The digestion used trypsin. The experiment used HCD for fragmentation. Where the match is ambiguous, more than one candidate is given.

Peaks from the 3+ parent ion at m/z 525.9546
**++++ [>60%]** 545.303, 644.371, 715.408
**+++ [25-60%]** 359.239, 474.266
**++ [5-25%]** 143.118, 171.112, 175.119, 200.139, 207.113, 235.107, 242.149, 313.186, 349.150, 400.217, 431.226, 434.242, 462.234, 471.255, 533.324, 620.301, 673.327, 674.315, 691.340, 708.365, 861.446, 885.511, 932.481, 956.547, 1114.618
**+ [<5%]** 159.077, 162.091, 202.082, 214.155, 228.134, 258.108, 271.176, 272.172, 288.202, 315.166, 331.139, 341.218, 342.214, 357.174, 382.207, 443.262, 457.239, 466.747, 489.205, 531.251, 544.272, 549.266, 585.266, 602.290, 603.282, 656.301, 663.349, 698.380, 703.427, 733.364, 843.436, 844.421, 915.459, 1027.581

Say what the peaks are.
[(175.12, "y1 +R"), (288.20, "y2 +I"), (359.24, "y3 +A"), (474.27, "y4 +D"), (545.30, "y5 +A"), (644.37, "y6 +V"), (715.41, "y7 +A"), (885.51, "y8 +K(ac)"), (443.26, "y8(2+)"), (956.55, "y9 +A"), (1027.58, "y10 +A"), (1114.62, "y11 +S"), (235.11, "b2 +FS"), (349.15, "b3 +N"), (462.23, "b4 +I"), (549.27, "b5 +S"), (620.30, "b6 +A"), (691.34, "b7 +A"), (861.45, "b8 +K(ac)"), (431.23, "b8(2+)"), (932.48, "b9 +A"), (466.75, "b9(2+)"), (271.18, "y2-NH3"), (342.21, "y3-NH3"), (457.24, "y4-NH3"), (698.38, "y7-NH3"), (331.14, "b3-H2O"), (531.25, "b5-H2O"), (602.29, "b6-H2O"), (603.28, "b6-NH3"), (673.33, "b7-H2O"), (674.32, "b7-NH3"), (843.44, "b8-H2O"), (844.42, "b8-NH3"), (915.46, "b9-NH3"), (207.11, "a2"), (434.24, "a4"), (663.35, "a7"), (159.08, "int. SA"), (171.11, "int. AV"), (200.14, "int. NI-CO"), (202.08, "int. SN"), (214.16, "int. AK(ac)-CO"), (228.13, "int. NI"), (242.15, "int. AK(ac)"), (258.11, "int. ADA"), (313.19, "int. AAK(ac)"), (315.17, "int. SNI"), (341.22, "int. K(ac)AV"), (357.17, "int. AVAD"), (400.22, "int. SAAK(ac)"), (143.12, "immonium K(ac)")]

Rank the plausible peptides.
1. FSNISAAK(ac)AVADAIR: very high, 99%